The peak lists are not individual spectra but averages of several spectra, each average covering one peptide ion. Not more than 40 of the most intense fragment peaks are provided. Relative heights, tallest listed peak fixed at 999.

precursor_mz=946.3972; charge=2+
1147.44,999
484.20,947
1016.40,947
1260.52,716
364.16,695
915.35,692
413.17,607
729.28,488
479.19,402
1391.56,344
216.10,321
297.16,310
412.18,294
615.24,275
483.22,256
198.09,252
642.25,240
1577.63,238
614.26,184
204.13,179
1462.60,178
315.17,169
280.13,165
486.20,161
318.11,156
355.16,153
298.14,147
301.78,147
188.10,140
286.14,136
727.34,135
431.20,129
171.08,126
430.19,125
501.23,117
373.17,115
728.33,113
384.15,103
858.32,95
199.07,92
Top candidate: QSVDAMLMTGESYDC(+57.02)GK - 99%
Molecular formula: C76H122N20O30S3 | Calculated monoisotopic mass: 1890.7798 Da | Explained intensity: 92% | Order taken from the database: Q1-S2, G10-E11, G16-K17
Assigned peaks: {"188.10": "a2", "198.09": "b2-H2O", "199.07": "b2-NH3", "204.13": "y2", "216.10": "b2", "286.14": "int VDA", "297.16": "b3-H2O", "298.14": "b3-NH3", "315.17": "b3", "318.11": "int DAM", "364.16": "y3", "373.17": "int SVDA", "412.18": "b4-H2O", "413.17": "b4-NH3", "430.19": "b4", "431.20": "int DAML", "479.19": "y4", "483.22": "b5-H2O", "484.20": "b5-NH3", "501.23": "b5", "614.26": "b6-H2O", "615.24": "b6-NH3", "642.25": "y5", "727.34": "b7-H2O", "728.33": "b7-NH3", "729.28": "y6", "915.35": "y8", "1016.40": "y9", "1147.44": "y10", "1260.52": "y11", "1391.56": "y12", "1462.60": "y13", "1577.63": "y14"}

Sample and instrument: In terms of species, the sample is from Escherichia coli. The data were collected using HCD fragmentation.